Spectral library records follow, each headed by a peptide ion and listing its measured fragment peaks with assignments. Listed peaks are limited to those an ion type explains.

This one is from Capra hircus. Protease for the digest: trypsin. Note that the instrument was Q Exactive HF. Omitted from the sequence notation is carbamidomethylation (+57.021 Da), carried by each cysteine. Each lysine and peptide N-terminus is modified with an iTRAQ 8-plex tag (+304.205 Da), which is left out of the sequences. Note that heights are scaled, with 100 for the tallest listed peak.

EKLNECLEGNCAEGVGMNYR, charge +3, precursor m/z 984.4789
102.055 ... 11 (imm. E),
133.043 ... 16 (imm. C(cam)),
157.097 ... 11 (GV internal),
175.119 ... 54 (y1+),
305.210 ... 19 (tag ion),
321.157 ... 17 (y2-NH3+),
338.184 ... 12 (y2+),
406.259 ... 11 (a1+),
433.780 ... 45 (b2++),
434.252 ... 87 (b1+),
435.195 ... 15 (y3-NH3+),
490.320 ... 24 (b3++),
547.342 ... 38 (b4++),
611.860 ... 63 (b5++),
640.285 ... 73 (y5+),
691.876 ... 84 (b6++),
739.354 ... 14 (y6+),
748.419 ... 23 (b7++),
789.473 ... 12 (KLNE internal),
796.377 ... 100 (y7+),
812.943 ... 30 (b8++),
866.554 ... 15 (b2+),
898.473 ... 18 (b10++),
925.411 ... 56 (y8+),
996.464 ... 54 (y9+),
1156.481 ... 30 (y10+),
1327.546 ... 65 (y12+),
1438.587 ... 11 (y13-H2O+),
1456.598 ... 25 (y13+),
1569.664 ... 14 (y14+)
Posterior probability: 0.99